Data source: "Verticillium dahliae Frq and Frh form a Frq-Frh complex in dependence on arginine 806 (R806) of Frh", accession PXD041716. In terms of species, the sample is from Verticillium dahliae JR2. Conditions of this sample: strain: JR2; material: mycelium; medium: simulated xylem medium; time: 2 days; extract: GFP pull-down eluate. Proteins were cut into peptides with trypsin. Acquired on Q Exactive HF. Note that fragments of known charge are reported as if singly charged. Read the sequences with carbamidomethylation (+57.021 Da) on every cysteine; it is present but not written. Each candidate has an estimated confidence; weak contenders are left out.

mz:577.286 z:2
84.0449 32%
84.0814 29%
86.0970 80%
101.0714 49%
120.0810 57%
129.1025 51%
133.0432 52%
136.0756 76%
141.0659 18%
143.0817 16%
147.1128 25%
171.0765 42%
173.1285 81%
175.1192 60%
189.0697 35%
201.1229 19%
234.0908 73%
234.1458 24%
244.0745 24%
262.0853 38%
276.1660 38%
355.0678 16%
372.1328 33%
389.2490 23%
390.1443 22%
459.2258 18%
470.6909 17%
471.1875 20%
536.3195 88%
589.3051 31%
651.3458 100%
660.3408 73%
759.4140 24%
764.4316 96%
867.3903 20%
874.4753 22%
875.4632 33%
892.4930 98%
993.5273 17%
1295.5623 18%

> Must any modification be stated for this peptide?
None to report.

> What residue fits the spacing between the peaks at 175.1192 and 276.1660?
Difference 101.0468, in line with threonine (T) (residue mass 101.0477).

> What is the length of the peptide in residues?
9 residues.

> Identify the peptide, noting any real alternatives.
CTQLDFITR (secure)

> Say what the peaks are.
{"84.04": "imm Q-NH3", "86.10": "imm L/I", "101.07": "imm Q", "120.08": "imm F", "133.04": "a1", "175.12": "y1", "234.09": "a2", "244.07": "b2-H2O", "262.09": "b2", "276.17": "y2", "372.13": "b3-H2O", "389.25": "y3", "390.14": "b3", "536.32": "y4", "651.35": "y5", "764.43": "y6", "874.48": "y7-H2O", "875.46": "y7-NH3", "892.49": "y7", "993.53": "y8"}

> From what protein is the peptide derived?
Endonuclease/exonuclease/phosphatase domain-containing protein (BJF96_g9246, A0A2J8FC20), residues 44 to 52.

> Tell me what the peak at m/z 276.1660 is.
The signal at m/z 276.1660 is annotated y2: the last 2 residues (TR), charge 1+.

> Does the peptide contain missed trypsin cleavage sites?
No missed sites.